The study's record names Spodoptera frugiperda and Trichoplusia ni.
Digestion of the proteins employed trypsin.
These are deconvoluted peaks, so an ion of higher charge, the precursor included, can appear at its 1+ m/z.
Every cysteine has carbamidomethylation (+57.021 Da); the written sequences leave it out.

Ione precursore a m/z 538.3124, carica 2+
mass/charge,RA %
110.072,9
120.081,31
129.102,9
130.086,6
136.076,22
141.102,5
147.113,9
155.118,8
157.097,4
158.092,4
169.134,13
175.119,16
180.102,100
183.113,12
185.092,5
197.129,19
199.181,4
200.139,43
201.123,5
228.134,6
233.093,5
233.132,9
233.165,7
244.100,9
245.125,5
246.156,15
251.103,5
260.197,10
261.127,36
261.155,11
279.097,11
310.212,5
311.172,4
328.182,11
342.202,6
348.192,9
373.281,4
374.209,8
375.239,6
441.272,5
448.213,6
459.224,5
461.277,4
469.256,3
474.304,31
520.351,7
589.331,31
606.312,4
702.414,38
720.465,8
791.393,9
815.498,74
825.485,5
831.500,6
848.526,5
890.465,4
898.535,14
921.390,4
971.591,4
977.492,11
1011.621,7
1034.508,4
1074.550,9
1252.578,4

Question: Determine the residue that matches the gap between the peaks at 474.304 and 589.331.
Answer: The gap equals 115.027 and corresponds to aspartate (D), which has a residue mass of 115.027.

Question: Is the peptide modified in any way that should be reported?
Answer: Yes, list oxidation on M2.

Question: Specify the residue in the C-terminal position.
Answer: Residue: arginine (R).

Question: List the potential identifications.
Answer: LM[+15.9949]LLDVISR, 0.99

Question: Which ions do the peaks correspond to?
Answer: 158.092 [y1-NH3], 175.119 [y1], 197.129 [b2-CH4SO], 233.132 [a2], 245.125 [y2-NH3], 261.127 [b2], 310.212 [b3-CH4SO], 342.202 [LLD internal], 374.209 [b3], 375.239 [y3], 441.272 [LLDV internal], 474.304 [y4], 589.331 [y5], 702.414 [y6], 815.498 [y7], 898.535 [y8-CH4SO]

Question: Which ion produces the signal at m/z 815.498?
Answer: That peak, m/z 815.498, is y7: the last 7 residues (LLDVISR), charge 1+.

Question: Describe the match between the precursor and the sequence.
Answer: The calculated value is m/z 538.3126, and the resulting error is -0.4 ppm.